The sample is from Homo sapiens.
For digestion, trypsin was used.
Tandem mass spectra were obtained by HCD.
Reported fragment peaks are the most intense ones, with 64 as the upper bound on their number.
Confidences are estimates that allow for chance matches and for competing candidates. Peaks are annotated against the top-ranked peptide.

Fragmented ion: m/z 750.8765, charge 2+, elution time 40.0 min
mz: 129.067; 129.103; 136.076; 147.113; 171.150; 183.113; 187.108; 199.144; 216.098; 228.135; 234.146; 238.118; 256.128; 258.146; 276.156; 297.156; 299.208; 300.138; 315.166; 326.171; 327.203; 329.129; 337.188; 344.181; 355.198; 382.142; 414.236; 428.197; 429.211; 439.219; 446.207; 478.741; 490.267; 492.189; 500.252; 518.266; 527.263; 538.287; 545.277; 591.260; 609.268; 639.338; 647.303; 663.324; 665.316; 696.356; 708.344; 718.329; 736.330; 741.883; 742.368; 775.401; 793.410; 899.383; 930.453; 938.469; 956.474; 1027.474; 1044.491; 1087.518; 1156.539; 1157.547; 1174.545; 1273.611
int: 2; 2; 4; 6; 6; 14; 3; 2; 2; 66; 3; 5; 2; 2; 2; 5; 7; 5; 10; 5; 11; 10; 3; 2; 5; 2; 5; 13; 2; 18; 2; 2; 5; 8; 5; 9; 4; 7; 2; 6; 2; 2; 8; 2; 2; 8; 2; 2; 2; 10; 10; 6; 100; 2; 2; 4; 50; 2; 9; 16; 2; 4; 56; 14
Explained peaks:
mz,ion
129.067,b2
129.103,y1-H2O
136.076,imm. Y
147.113,y1
171.150,VV-CO internal
187.108,VS internal
199.144,VV internal
228.135,b3
238.118,PGT-H2O internal
256.128,PGT internal
258.146,y2-H2O
276.156,y2
299.208,a4
327.203,b4
355.198,PGTV internal
382.142,SMY internal
414.236,b5
439.219,y3
478.741,y8²⁺
518.266,PGTVY internal
527.263,b6-H2O
538.287,y4
545.277,b6
639.338,y5
647.303,PGTVYQ[Deamidated] internal
696.356,y6
708.344,b7
742.368,p-NH3²⁺
775.401,y7-H2O
793.410,y7
938.469,y8-H2O
956.474,y8
1087.518,y9
1156.539,y10-H2O
1174.545,y10
1273.611,y11
Top candidate: GAVVSMYPGTVYQ[Deamidated]K
Probability: 0.99
Mods: deamidation on Q13 | Elemental formula: C68H105N15O21S | Theoretical neutral mass: 1499.7330 Da | Error: +3.6 ppm | Intensity explained: 76% | Bonds covered: 12 of 13 | Taxon: Homo sapiens | Measured neutral mass: 1499.738 Da | Residues the ladder does not order: G1-A2